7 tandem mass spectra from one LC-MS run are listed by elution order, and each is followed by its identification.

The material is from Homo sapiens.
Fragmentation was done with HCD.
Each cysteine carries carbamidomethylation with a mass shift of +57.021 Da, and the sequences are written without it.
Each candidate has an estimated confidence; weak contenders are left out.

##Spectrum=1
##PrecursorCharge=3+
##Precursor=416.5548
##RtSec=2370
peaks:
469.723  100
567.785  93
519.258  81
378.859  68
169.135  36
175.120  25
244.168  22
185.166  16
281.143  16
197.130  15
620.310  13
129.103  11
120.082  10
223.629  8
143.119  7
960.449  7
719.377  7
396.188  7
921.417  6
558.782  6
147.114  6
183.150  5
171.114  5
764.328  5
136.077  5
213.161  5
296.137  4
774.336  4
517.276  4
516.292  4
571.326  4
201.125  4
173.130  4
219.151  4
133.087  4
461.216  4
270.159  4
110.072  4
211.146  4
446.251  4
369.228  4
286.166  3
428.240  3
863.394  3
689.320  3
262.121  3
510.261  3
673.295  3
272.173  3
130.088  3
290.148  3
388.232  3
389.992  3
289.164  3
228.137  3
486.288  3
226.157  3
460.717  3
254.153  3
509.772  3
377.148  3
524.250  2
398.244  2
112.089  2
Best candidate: IPVFTEDRDR, 0.99
Modified residues: none
Formula: C54H86N16O18
Intensity explained: 71%
Organism: Homo sapiens
Residues whose order the peaks leave open: T5-E6
Ion assignments: 469.72 (y7++) | 567.79 (y9++) | 519.26 (y8++) | 378.86 (y9+++) | 169.14 (int. PV-CO) | 175.12 (y1) | 281.14 (y4++) | 197.13 (int. PV) | 120.08 (immonium F) | 223.63 (y3++) | 396.19 (y6++) | 921.42 (y7-NH3) | 558.78 (y9-H2O++) | 183.15 (a2) | 774.34 (y6-NH3) | 211.15 (b2) | 446.25 (y3) | 428.24 (y3-H2O) | 689.32 (int. PVFTED) | 673.30 (y5-NH3) | 290.15 (y2) | 460.72 (y7-H2O++) | 112.09 (immonium R-NH3)

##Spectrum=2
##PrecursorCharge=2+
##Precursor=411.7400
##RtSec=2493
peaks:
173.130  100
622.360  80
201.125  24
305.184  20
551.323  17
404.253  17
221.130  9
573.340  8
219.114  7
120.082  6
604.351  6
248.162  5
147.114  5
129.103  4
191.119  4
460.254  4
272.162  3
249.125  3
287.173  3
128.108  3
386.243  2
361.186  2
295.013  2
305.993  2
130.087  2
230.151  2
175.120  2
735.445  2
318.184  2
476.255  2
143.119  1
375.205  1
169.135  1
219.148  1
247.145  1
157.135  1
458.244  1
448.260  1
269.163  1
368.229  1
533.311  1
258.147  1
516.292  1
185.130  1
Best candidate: SLAFVGTK, 0.90
Modified residues: none
Formula: C38H63N9O11
Intensity explained: 88%
Organism: Homo sapiens
Residues whose order the peaks leave open: none
Ion assignments: 173.13 (a2) | 622.36 (y6) | 201.13 (b2) | 305.18 (y3) | 551.32 (y5) | 404.25 (y4) | 219.11 (int. AF) | 120.08 (immonium F) | 604.35 (y6-H2O) | 248.16 (y2) | 147.11 (y1) | 129.10 (y1-H2O) | 191.12 (int. AF-CO) | 272.16 (b3) | 287.17 (y3-H2O) | 386.24 (y4-H2O) | 130.09 (y1-NH3) | 230.15 (y2-H2O) | 735.45 (y7) | 318.18 (int. AFV) | 375.21 (int. AFVG) | 247.15 (int. FV) | 157.14 (int. LA-CO) | 368.23 (y7++) | 533.31 (y5-H2O) | 258.15 (int. VGT) | 185.13 (int. LA)

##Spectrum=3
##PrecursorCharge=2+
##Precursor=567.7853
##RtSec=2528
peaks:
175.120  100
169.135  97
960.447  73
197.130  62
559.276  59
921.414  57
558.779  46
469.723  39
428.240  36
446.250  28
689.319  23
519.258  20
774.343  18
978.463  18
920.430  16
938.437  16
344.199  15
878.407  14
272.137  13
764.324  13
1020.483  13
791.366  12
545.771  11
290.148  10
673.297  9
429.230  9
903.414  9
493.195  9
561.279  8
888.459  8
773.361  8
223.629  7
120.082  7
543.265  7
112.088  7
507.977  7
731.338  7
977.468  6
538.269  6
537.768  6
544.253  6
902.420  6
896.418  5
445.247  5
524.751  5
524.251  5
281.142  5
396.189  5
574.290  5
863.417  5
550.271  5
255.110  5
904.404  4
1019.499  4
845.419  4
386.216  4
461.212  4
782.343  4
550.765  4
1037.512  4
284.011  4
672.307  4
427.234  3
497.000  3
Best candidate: PVFTEDRDR, 0.99
Modified residues: none
Formula: C48H75N15O17
Intensity explained: 83%
Organism: Homo sapiens
Residues whose order the peaks leave open: none
Ion assignments: 175.12 (y1) | 169.14 (a2) | 960.45 (b8) | 197.13 (b2) | 559.28 (parent-NH3++) | 921.41 (y7-NH3) | 558.78 (parent-H2O++) | 469.72 (y7++) | 428.24 (y3-H2O) | 446.25 (y3) | 689.32 (b6) | 519.26 (y8++) | 774.34 (y6-NH3) | 920.43 (y7-H2O) | 938.44 (y7) | 344.20 (b3) | 272.14 (y2-H2O) | 1020.48 (y8-NH3) | 791.37 (y6) | 290.15 (y2) | 673.30 (y5-NH3) | 493.20 (int. FTED) | 561.28 (y4) | 773.36 (y6-H2O) | 120.08 (immonium F) | 543.27 (y4-H2O) | 112.09 (immonium R-NH3) | 544.25 (y4-NH3) | 445.25 (b4) | 281.14 (y4++) | 396.19 (y6++) | 574.29 (b5) | 1019.50 (y8-H2O) | 845.42 (b7) | 461.21 (y7-NH3++) | 1037.51 (y8) | 672.31 (y5-H2O) | 427.23 (b4-H2O)

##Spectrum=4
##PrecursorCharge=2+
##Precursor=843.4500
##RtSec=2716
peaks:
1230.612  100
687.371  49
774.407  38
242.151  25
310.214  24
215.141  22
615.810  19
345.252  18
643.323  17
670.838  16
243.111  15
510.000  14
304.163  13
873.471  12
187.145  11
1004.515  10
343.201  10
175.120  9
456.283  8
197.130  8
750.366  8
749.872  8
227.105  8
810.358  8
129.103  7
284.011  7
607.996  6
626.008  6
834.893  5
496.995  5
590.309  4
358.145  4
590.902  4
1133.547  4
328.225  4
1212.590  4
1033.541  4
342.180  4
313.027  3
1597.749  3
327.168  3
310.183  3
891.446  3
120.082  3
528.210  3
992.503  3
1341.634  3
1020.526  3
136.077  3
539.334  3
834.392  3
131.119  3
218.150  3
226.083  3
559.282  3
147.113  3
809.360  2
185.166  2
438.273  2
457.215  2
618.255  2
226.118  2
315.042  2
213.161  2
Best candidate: LTLQPEMVSPPGSTTK, 0.99
Modified residues: none
Formula: C73H124N18O25S
Intensity explained: 66%
Organism: Homo sapiens
Residues whose order the peaks leave open: L1-T2, P11-T15
Ion assignments: 1230.61 (y12) | 687.37 (y7) | 774.41 (y8) | 242.15 (int. LQ) | 310.21 (b3-H2O) | 215.14 (b2) | 615.81 (y12++) | 670.84 (y13-H2O++) | 873.47 (y9) | 187.15 (a2) | 1004.52 (y10) | 343.20 (int. TLQ) | 456.28 (b4) | 197.13 (b2-H2O) | 227.11 (int. PE) | 129.10 (y1-H2O) | 590.31 (y6) | 358.15 (int. PEM) | 1133.55 (y11) | 328.23 (b3) | 1212.59 (y12-H2O) | 1341.63 (y13-NH3) | 147.11 (y1) | 438.27 (b4-H2O) | 457.22 (int. PEMV) | 226.12 (int. QP)

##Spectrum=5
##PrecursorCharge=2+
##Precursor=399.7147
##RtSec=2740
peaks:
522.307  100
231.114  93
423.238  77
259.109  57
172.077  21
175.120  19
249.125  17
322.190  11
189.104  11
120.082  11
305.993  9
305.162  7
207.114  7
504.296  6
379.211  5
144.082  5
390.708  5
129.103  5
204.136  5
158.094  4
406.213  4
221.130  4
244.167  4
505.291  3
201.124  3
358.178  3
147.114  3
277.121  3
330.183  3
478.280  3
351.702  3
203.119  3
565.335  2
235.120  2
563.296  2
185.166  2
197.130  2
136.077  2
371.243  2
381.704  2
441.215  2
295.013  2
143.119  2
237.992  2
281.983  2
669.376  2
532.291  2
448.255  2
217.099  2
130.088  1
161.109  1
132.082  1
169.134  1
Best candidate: [+42.0106]-SFVTFR, 0.99
Modified residues: acetylation on the N-terminus
Formula: C38H55N9O10
Intensity explained: 60%
Residues whose order the peaks leave open: none
Ion assignments: 522.31 (y4) | 423.24 (y3) | 259.11 (b2-H2O) | 175.12 (y1) | 249.13 (a2) | 322.19 (y2) | 120.08 (immonium F) | 305.16 (y2-NH3) | 504.30 (y4-H2O) | 390.71 (parent-H2O++) | 158.09 (y1-NH3) | 406.21 (y3-NH3) | 201.12 (int. VT) | 358.18 (b3-H2O) | 277.12 (b2) | 669.38 (y5)

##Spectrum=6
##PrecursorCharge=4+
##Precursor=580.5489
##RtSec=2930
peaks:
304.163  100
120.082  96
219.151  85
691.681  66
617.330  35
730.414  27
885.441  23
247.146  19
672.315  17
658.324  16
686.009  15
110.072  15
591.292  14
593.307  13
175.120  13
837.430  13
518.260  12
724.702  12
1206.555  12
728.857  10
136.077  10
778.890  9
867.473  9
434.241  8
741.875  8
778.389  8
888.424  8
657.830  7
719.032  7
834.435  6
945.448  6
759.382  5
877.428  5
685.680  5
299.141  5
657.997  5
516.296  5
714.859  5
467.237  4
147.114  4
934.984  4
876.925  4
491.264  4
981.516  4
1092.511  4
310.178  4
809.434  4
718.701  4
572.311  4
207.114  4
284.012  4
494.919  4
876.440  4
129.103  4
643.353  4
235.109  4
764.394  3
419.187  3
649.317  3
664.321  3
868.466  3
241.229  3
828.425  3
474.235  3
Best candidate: FVTFRGEPAEGFNHLVVDER, 0.99
Modified residues: none
Formula: C105H155N29O31
Intensity explained: 68%
Organism: Homo sapiens
Residues whose order the peaks leave open: F4-E7, P8-A9, G11-F12
Ion assignments: 304.16 (y2) | 120.08 (immonium F) | 219.15 (a2) | 691.68 (y18+++) | 617.33 (y5) | 730.41 (y6) | 247.15 (b2) | 110.07 (immonium H) | 593.31 (y10++) | 175.12 (y1) | 837.43 (b7) | 518.26 (y4) | 724.70 (y19+++) | 867.47 (y7) | 434.24 (y7++) | 741.88 (y13++) | 657.83 (y11++) | 658.00 (y17+++) | 491.26 (y8++) | 981.52 (y8) | 809.43 (a7) | 494.92 (y13+++) | 419.19 (y3) | 649.32 (y11-NH3++)

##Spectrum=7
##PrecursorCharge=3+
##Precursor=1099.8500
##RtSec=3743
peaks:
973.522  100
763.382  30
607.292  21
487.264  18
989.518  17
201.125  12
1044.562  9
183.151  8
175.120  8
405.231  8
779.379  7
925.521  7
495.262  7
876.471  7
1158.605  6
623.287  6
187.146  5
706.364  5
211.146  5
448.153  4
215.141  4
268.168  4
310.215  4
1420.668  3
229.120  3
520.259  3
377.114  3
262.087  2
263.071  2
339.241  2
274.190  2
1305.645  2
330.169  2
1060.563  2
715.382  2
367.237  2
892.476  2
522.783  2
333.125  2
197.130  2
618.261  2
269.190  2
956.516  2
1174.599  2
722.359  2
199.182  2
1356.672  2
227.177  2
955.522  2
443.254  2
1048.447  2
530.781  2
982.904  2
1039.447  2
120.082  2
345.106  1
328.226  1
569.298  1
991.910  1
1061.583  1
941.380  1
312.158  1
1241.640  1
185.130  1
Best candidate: IPCSSALLTIDDNFCGLDM[+15.9949]NAPLGVSDMVR, 0.90
Modified residues: oxidation on M19
Formula: C138H225N37O48S4
Intensity explained: 80%
Organism: Homo sapiens
Residues whose order the peaks leave open: I1-P2, C3-L17
Ion assignments: 973.52 (y9) | 763.38 (y7) | 607.29 (y5) | 487.26 (y9++) | 201.13 (int. ID-CO) | 1044.56 (y10) | 183.15 (a2) | 175.12 (y1) | 405.23 (y3) | 876.47 (y8) | 1158.61 (y11) | 187.15 (int. LT-CO) | 706.36 (y6) | 211.15 (b2) | 448.15 (int. DM[+15.9949]NA) | 215.14 (int. LT) | 268.17 (int. PLG) | 310.22 (int. LLT-H2O) | 1420.67 (y13) | 229.12 (int. ID) | 520.26 (y4) | 377.11 (int. DM[+15.9949]N) | 262.09 (int. M[+15.9949]N) | 263.07 (int. DM[+15.9949]) | 274.19 (y2) | 1305.65 (y12) | 330.17 (int. TID) | 367.24 (int. PLGV) | 522.78 (y10++) | 333.13 (int. M[+15.9949]NA) | 197.13 (int. LT-H2O) | 199.18 (int. LL-CO) | 1356.67 (y13-CH4SO) | 227.18 (int. LL) | 443.25 (int. LTID) | 120.08 (immonium F) | 345.11 (int. DDN) | 328.23 (int. LLT) | 569.30 (int. PLGVSD) | 312.16 (int. TID-H2O) | 1241.64 (y12-CH4SO) | 185.13 (int. AL)